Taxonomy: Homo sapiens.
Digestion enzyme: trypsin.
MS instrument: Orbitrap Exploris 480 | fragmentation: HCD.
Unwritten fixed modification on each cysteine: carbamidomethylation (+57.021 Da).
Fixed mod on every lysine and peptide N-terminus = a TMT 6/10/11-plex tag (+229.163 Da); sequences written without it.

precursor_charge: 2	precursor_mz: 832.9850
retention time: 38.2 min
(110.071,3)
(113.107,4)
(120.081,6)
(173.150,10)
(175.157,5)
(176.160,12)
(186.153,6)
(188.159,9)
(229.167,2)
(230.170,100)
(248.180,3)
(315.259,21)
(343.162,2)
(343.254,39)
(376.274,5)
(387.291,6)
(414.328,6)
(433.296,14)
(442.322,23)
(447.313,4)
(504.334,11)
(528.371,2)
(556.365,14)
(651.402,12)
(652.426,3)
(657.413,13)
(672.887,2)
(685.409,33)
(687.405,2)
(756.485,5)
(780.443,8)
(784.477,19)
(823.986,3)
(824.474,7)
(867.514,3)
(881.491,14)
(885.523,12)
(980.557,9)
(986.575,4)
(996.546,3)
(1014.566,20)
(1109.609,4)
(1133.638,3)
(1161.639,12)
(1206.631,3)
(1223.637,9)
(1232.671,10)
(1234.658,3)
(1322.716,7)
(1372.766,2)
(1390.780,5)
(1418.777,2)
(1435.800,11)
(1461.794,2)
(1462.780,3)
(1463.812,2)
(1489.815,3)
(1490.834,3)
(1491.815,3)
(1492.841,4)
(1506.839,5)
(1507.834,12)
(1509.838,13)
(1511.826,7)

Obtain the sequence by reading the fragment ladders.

The neutral mass calculated from the precursor m/z 832.9850 and charge 2+ is 1663.955 Da.

From a start of water plus a proton (19.018), the y ions read from the C-terminal end:
y1 376.274: +357.256 = K(+229.16)
y2 504.334: +128.060 = Q
y3 651.402: +147.068 = F
y4 780.443: +129.041 = E
y5 881.491: +101.048 = T
y 1322.716: +441.225 = a stretch of undetermined residues
Last y ion to whole peptide (MH+): 342.25 = L/I with the terminal +229.16

b-ion ladder, read starting at the N-terminus, from a single proton (1.007):
b1 343.254: +342.247 = L/I with the terminal +229.16
b 784.477: +441.223 = a stretch of undetermined residues
b 885.523: +101.046 = T
b 1014.566: +129.043 = E
b 1161.639: +147.073 = F
Gap between the last b ion and the whole peptide (MH+, less water): 485.31 = tentatively K(+229.16) + Q, order unknown

That gives L[441.223]TEFQK; these steps do not settle the rest. L stands for leucine or isoleucine, which have the same mass.

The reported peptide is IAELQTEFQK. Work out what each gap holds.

441.223: AELQ, 441.222 by calculation
The whole peptide comes to 1663.955 Da, against 1663.955 measured.

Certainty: 0.99
Fragment matches: imm(F) (120.081), intact tag (230.170), a1 (315.259), b1 (343.254), y1 (376.274), y2 (504.334), y3 (651.402), a5 (756.485), y4 (780.443), b5 (784.477), prec-H2O 2+ (823.986), prec-NH3 2+ (824.474), b6-H2O (867.514), y5 (881.491), b6 (885.523), a7 (986.575), b7-H2O (996.546), b7 (1014.566), a8 (1133.638), b8 (1161.639), y8-NH3 (1234.658), y9 (1322.716)